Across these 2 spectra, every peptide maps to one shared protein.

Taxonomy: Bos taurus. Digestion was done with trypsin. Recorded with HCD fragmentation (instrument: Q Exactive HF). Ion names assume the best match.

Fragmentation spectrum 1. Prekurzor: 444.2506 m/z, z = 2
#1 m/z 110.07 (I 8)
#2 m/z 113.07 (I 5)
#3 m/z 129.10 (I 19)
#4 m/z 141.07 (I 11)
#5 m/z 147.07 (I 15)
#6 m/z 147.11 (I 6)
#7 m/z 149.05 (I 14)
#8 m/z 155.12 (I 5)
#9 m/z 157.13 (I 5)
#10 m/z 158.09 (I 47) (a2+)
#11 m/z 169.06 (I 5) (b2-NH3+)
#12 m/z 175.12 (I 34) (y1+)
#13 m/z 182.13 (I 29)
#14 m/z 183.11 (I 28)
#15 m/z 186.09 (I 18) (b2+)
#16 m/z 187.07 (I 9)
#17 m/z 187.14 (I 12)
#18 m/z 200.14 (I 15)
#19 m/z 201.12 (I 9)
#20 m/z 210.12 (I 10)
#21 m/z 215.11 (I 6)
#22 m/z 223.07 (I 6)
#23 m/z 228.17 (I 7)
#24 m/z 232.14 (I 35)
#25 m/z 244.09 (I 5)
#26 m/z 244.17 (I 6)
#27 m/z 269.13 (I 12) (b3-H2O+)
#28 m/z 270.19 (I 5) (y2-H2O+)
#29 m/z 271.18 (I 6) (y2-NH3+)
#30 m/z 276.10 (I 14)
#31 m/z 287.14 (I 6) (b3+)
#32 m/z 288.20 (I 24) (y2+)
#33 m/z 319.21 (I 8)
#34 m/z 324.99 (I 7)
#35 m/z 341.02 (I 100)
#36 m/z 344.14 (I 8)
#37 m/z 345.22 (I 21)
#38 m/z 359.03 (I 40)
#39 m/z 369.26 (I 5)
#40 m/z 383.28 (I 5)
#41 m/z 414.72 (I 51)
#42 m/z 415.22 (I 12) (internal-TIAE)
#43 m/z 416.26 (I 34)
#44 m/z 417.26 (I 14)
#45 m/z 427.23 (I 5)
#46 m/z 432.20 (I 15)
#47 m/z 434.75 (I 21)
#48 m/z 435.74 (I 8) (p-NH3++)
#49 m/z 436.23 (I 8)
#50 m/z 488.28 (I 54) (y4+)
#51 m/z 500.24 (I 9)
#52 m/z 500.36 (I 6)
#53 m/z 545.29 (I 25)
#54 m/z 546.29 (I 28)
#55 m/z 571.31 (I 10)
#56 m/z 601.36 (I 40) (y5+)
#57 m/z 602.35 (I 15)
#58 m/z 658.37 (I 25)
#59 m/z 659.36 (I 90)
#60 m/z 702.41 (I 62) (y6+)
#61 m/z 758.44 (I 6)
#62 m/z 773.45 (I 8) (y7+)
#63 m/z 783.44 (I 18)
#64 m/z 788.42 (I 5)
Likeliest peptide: NATIAELR
Reliability: very high, 99%

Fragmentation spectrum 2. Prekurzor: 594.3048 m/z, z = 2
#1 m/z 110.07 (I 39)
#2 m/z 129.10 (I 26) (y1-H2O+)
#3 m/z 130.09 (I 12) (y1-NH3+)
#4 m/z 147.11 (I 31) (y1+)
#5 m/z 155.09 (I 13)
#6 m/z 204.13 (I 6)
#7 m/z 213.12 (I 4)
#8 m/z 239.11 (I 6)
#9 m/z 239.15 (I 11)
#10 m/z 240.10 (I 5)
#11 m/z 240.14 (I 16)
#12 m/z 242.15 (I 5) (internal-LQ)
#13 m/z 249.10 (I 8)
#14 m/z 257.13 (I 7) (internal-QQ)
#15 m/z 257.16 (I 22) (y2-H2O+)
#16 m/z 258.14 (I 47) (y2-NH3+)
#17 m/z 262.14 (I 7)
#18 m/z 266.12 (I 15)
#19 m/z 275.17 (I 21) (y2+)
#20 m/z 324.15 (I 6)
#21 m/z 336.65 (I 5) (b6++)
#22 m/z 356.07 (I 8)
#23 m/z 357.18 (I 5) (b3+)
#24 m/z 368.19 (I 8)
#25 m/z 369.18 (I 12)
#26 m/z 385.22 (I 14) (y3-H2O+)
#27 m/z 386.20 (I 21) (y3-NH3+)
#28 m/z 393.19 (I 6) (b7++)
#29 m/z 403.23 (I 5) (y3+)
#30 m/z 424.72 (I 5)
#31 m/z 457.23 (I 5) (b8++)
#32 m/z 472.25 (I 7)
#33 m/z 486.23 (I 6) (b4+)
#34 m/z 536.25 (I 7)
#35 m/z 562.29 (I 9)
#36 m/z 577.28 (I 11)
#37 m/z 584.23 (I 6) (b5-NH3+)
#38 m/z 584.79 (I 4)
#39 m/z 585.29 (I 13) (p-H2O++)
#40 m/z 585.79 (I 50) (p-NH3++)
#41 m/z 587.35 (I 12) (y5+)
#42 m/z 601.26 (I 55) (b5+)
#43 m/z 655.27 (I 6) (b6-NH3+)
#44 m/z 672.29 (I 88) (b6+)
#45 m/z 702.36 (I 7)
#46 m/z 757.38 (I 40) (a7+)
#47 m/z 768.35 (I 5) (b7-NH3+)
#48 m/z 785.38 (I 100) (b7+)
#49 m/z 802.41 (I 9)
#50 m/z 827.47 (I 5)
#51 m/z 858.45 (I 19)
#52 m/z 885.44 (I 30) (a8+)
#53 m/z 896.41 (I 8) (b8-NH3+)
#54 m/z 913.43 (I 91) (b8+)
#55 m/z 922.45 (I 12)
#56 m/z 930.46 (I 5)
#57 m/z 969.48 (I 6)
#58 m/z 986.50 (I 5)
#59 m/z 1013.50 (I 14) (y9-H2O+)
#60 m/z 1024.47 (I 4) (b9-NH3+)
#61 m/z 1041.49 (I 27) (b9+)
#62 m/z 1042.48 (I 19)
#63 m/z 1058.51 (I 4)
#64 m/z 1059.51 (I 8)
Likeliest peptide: RAEEDALQQK
Reliability: very high, 99%

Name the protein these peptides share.
Desmoplakin (DSP, E1BKT9).